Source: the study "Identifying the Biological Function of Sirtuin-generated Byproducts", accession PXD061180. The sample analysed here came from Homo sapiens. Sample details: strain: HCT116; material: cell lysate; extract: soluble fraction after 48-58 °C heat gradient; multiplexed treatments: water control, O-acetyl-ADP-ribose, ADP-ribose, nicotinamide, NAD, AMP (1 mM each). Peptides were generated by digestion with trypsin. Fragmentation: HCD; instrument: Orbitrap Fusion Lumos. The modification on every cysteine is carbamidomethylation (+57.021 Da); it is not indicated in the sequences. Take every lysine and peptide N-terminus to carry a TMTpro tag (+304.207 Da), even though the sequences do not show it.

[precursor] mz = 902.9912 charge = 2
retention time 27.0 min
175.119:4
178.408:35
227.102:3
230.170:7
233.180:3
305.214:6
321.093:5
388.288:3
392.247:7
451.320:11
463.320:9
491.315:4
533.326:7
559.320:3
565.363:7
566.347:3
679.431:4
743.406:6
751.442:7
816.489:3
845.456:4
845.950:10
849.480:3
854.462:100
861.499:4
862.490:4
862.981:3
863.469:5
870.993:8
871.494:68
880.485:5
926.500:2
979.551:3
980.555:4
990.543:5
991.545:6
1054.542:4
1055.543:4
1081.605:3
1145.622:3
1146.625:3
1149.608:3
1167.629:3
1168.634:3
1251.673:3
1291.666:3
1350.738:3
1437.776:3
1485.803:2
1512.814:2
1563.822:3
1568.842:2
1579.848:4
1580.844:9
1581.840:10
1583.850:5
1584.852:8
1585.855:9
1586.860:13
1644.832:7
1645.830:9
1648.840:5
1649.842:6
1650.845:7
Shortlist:
1. SVM(ox)STVEWNK (prob. 90%)
Calculated monoisotopic mass: 1803.9686 Da; Intensity explained: 19%; Measured neutral mass: 1803.968 Da; Termini: one end was not made by the enzyme; Order taken from the database: S4-T5
Peak identities: 305.214: tag ion; 392.247: b1; 451.320: y1; 463.320: a2; 491.315: b2; 565.363: y2; 751.442: y3; 861.499: b6-CH4SO; 870.993: precursor-CH4SO(2+); 880.485: y4; 979.551: y5; 990.543: b7-CH4SO; 991.545: b7-CH4SO isotope; 1054.542: b7; 1055.543: b7 isotope; 1167.629: y7; 1168.634: y7 isotope